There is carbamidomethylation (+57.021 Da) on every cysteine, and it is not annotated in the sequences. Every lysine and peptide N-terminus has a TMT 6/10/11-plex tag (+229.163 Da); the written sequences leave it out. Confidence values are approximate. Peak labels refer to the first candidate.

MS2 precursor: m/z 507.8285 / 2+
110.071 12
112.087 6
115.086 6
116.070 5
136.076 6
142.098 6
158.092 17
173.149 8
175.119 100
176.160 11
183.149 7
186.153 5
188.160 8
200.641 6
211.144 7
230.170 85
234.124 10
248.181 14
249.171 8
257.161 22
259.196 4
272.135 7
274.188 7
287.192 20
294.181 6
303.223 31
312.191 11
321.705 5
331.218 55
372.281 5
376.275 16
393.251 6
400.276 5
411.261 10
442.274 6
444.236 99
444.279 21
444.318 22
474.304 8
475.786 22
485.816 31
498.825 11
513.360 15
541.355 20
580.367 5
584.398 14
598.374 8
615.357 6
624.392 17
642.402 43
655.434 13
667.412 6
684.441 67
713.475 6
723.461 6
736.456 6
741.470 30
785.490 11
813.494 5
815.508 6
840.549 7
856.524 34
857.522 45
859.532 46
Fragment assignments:
ion	m/z
y1 +R	175.119
y2 +V	274.188
y4 +TV	474.304
y6 +PI	684.441
b1 +T	331.218
b3 +PI	541.355
b4 +T	642.402
b5 +V	741.470
y1-NH3	158.092
y2-NH3	257.161
y6-NH3	667.412
b4-H2O	624.392
b5-H2O	723.461
a1	303.223
a2	400.276
a3	513.360
a5	713.475
parent-H2O^2	498.825
internal PIT-H2O	294.181
internal PIT	312.191
internal PITV	411.261
imm. R-NH3	112.087
tag ion	230.170
Leading candidate: TPITVVR
Estimated confidence: high, 98%
Modifications: only the fixed ones | Theoretical neutral mass: 1013.6436 Da | Precursor error: -1.2 ppm | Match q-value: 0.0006 | Protein match: Gelsolin (Gsn, Q68FP1) | Residues: 740-746 | Species: Rattus norvegicus | Precursor neutral mass: 1013.642 Da

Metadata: Sample origin: Rattus norvegicus. Sample conditions: strain: INS-1E; material: cell lysate; medium: Krebs-Ringer bicarbonate HEPES buffer; multiplexed conditions: high glucose 16.7 mM and low glucose 2.5 mM at 5, 30 and 60 min. Proteins were subjected to digestion with trypsin. MS instrument: LTQ Orbitrap Elite.